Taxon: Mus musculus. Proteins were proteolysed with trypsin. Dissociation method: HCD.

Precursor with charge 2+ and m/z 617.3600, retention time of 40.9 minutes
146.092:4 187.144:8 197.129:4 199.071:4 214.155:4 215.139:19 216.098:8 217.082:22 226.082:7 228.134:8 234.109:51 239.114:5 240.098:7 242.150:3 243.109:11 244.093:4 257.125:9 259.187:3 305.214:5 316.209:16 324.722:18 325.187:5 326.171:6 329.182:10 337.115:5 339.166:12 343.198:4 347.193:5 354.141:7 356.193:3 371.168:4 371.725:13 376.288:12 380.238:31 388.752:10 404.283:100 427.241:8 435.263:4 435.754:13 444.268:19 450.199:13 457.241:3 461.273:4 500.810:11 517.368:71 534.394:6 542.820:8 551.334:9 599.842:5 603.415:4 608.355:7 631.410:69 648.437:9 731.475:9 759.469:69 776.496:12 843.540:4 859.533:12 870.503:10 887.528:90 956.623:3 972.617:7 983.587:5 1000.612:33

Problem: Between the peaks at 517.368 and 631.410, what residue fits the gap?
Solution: Gap 114.042: asparagine (N), residue mass 114.043.

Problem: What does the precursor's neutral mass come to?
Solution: By the relation M = (m/z − 1.00728) × 2, M is 1232.705 Da.

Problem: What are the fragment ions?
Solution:
m/z 234.109: y2 +TN
m/z 347.193: y3 +L
m/z 404.283: b1 +[TMTpro]-V
m/z 517.368: b2 +L
m/z 631.410: b3 +N
m/z 759.469: b4 +Q
m/z 887.528: b5 +Q
m/z 1000.612: b6 +L
m/z 216.098: y2-H2O
m/z 217.082: y2-NH3
m/z 329.182: y3-H2O
m/z 457.241: y4-H2O
m/z 870.503: b5-NH3
m/z 983.587: b6-NH3
m/z 376.288: a1
m/z 603.415: a3
m/z 731.475: a4
m/z 859.533: a5
m/z 972.617: a6
m/z 608.355: parent-H2O(2+)
m/z 187.144: internal LT-CO
m/z 197.129: internal LT-H2O
m/z 214.155: internal QL-CO
m/z 215.139: internal LT
m/z 228.134: internal LN
m/z 242.150: internal QL
m/z 243.109: internal NQ
m/z 257.125: internal QQ
m/z 325.187: internal QLT-H2O
m/z 343.198: internal QLT
m/z 356.193: internal LNQ
m/z 371.168: internal NQQ
m/z 305.214: tag ion

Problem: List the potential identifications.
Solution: [TMTpro]-VLNQQLTN (high, 99%)

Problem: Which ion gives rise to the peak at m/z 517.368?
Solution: At m/z 517.368 the ion is b2, which denotes the first 2 residues (VL), charge 1+.

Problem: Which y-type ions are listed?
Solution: y2 and y3.